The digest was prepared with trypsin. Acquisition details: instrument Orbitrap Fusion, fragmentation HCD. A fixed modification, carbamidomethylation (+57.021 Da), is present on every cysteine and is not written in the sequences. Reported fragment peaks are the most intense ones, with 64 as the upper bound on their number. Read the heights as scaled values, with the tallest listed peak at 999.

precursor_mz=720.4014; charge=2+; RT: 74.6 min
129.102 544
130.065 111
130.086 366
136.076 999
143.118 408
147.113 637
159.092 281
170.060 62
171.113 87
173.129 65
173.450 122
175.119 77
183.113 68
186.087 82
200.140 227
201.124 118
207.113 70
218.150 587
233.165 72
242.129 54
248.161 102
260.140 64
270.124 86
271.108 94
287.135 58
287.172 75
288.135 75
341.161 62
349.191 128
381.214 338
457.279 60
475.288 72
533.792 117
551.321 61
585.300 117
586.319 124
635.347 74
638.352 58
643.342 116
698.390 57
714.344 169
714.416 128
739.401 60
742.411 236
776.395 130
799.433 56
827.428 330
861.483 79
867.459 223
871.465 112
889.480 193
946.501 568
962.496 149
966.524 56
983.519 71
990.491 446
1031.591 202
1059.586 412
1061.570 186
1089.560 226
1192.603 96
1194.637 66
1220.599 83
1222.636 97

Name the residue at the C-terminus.
Lysine, K.

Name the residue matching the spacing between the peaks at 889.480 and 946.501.
The spacing of 57.021 matches glycine (G), whose residue mass is 57.021.

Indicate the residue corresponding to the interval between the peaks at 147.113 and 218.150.
The step is 71.037; alanine (A) has residue mass 71.037 and matches it.

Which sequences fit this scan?
GISGKEGIFGIYAK (0.99)

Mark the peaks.
129.102  y1-H2O
130.086  y1-NH3
136.076  Imm-Y
143.118  a2
147.113  y1
171.113  b2
200.140  y2-H2O
201.124  y2-NH3
218.150  y2
381.214  y3
551.321  y5
635.347  y12²⁺
698.390  y6
714.416  a8
742.411  b8
861.483  a9
871.465  b9-H2O
889.480  b9
946.501  b10
1031.591  a11
1059.586  b11
Probably co-isolated: WTANVGATYNITK, 2+, precursor 719.87. Ions: y2 248.161, b2 288.135, y4 475.288, y5 638.352, y6 739.401, y8 867.459, y9 966.524